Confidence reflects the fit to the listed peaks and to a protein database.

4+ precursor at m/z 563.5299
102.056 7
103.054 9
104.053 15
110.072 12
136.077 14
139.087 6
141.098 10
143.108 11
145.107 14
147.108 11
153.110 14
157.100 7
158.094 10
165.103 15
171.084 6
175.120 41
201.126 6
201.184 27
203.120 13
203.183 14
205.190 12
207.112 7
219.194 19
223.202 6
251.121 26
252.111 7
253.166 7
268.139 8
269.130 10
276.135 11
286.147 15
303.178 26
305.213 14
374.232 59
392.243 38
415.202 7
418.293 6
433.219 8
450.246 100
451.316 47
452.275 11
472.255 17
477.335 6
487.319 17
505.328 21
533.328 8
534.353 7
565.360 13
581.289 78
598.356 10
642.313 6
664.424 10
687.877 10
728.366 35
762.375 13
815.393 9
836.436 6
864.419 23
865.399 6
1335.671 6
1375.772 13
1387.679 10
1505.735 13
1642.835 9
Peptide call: (+304.21)-SLEDDIRSDTSFMFQR
Match confidence: high
Elemental formula: C89[13C]7H151N26[15N]O33S
Calculated mass: 2250.0894 Da
Error: +0.5 ppm
Bonds covered: 10 of 15
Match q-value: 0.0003
Protein's organism: Homo sapiens
Ion assignments:
- imm E, 102.06
- imm M, 104.05
- y(1)-NH3+, 158.09
- y(1)+, 175.12
- FQ internal, 276.14
- y(2)-NH3+, 286.15
- y(2)+, 303.18
- tag ion, 305.21
- b(1)+, 392.24
- y(3)-NH3+, 433.22
- y(3)+, 450.25
- DIRS internal, 472.26
- a(2)+, 477.34
- b(2)-H2O+, 487.32
- b(2)+, 505.33
- y(4)+, 581.29
- y(5)+, 728.37
- b(11)++, 762.38
- y(6)+, 815.39
- a(5)+, 836.44
- b(5)+, 864.42
- b(9)+, 1335.67
- y(11)+, 1387.68
- b(11)-H2O+, 1505.74

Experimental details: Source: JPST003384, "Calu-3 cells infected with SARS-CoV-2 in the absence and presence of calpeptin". Species of origin: Homo sapiens. Conditions of this sample: strain: Calu-3; material: cells. Proteins were cut into peptides with trypsin. Spectra from TripleTOF 5600.